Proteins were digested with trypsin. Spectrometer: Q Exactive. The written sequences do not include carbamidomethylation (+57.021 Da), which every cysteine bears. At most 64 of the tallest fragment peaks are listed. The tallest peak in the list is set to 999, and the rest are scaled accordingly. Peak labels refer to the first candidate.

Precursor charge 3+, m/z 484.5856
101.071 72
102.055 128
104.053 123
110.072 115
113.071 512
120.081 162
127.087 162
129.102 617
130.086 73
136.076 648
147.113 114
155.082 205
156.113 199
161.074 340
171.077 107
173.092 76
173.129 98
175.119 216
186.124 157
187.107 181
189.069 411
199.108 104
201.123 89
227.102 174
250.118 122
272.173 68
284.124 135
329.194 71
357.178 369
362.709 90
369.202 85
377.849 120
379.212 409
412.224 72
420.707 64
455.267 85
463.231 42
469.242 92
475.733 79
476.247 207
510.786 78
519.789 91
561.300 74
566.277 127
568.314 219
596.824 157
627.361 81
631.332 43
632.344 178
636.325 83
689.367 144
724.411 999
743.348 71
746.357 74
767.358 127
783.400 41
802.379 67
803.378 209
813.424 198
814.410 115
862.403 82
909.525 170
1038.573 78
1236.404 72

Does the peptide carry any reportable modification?
Nope.

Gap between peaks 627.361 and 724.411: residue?
The distance between the peaks is 97.050, which fits the residue mass of proline (P), 97.053.

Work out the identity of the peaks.
ion	m/z
y7	724.411
b2	189.069
a2	161.074
y11^2	568.314
y1	175.119
y13^2	632.344
y9	909.525
y12^2	596.824
internal GPE	284.124
imm. E	102.055
imm. M	104.053
y10^2	519.789
y7^2	362.709
y9^2	455.267
y6	627.361
y10-H2O^2	510.786
y10	1038.573
imm. Q	101.071
y3	329.194
y2	272.173

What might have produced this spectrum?
GMAGPEGKPGLQGPR
ID confidence: 99%

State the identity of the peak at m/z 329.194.
m/z 329.194 is identified as y3, representing the last 3 residues (GPR), charge 1+.

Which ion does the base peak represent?
The peak at m/z 724.411 is assigned to y7, which represents the last 7 residues (PGLQGPR), charge 1+.

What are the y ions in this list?
y1, y2, y3, y6, y7, y9, y10, y11, y12 and y13.